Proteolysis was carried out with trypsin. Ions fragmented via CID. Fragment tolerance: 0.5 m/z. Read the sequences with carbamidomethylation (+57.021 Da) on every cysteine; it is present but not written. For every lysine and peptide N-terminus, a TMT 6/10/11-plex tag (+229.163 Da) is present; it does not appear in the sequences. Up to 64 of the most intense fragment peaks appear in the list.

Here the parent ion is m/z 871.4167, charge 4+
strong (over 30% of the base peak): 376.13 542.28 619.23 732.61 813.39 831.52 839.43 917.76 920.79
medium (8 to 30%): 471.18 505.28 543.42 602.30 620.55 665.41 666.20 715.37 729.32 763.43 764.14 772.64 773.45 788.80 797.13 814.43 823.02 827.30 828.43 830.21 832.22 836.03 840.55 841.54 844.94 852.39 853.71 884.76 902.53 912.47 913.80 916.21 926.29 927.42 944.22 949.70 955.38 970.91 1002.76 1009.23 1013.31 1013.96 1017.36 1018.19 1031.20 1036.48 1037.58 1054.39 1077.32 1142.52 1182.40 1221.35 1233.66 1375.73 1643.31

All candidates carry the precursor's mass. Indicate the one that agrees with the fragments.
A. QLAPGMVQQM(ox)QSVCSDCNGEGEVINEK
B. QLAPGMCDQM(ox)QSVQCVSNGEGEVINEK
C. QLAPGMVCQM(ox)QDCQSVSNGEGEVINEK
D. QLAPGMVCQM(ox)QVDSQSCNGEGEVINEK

A - QLAPGMVQQM(ox)QSVCSDCNGEGEVINEK.

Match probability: 98%
Fragment matches: y1 (376.13), b2 (471.18), y2 (505.28), b3 (542.28), b3 M+1 (543.42), y9^2 or y3-NH3 (602.30), y3 (619.23), y4-NH3 (715.37), y4 (732.61), b13-H2O^2 or y5-H2O (813.39), b6 (827.30), y5 (831.52), b14^2 (902.53), y14^2 (920.79), b7 (926.29), b7 M+1 (927.42), y16^2 (1013.31), y7 (1017.36), y7 M+1 (1018.19), b8-H2O (1036.48), b8-H2O M+1 (1037.58), b8 (1054.39), y17^2 (1077.32), b9 (1182.40), b20^2 (1233.66)